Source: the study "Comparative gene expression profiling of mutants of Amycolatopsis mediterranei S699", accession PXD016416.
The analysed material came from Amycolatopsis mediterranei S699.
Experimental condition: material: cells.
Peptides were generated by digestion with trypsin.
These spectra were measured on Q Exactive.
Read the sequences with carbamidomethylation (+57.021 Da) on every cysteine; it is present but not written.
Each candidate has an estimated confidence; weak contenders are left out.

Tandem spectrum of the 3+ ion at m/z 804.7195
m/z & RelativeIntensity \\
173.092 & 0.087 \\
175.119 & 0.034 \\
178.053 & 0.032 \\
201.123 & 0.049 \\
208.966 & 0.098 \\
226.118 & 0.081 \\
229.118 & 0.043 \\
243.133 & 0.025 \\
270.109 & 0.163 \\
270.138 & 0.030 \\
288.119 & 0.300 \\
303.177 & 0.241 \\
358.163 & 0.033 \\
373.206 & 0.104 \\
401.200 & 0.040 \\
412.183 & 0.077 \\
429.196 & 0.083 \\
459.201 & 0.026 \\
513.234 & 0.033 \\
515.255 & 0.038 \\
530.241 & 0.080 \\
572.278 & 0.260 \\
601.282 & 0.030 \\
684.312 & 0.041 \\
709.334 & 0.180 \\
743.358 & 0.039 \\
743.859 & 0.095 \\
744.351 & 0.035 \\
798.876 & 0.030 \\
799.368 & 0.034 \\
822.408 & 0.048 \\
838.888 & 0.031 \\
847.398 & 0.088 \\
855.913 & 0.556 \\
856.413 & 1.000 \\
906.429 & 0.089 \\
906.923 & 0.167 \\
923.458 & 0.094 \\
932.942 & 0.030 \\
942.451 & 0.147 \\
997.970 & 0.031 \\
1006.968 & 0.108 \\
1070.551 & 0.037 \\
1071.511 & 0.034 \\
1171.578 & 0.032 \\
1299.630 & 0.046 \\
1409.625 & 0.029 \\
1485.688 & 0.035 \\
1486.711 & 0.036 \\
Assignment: ATDLEATPQGEQTFTLHGPDGAR [0.99]
Modified residues: none; Share of listed intensity explained: 82%; Bonds covered: 19 of 22; Source protein: UDP-N-acetylmuramoyl-L-alanyl-D-glutamate--2,6-diaminopimelate ligase (murE, A0A9R0UBK0); Protein positions: 285-307; Protein's organism: Amycolatopsis mediterranei
Fragment matches: b2 173.09, y1 175.12, int DL-CO 201.12, int PQ 226.12, int DL 229.12, int LE 243.13, b3-H2O 270.11, b3 288.12, y3 303.18, a4 373.21, b4 401.20, int PQGE 412.18, int DLEA 429.20, y5 515.26, b5 530.24, y6 572.28, b6 601.28, b7-H2O 684.31, y7 709.33, y14^2 743.36, y15-NH3^2 798.88, b8 799.37, y8 822.41, y16-NH3^2 847.40, y16^2 855.91, y16^2+i 856.41, y17^2 906.43, y9 923.46, y18-H2O^2 932.94, b19^2 997.97, y10 1070.55, y11 1171.58, y12 1299.63, y14 1485.69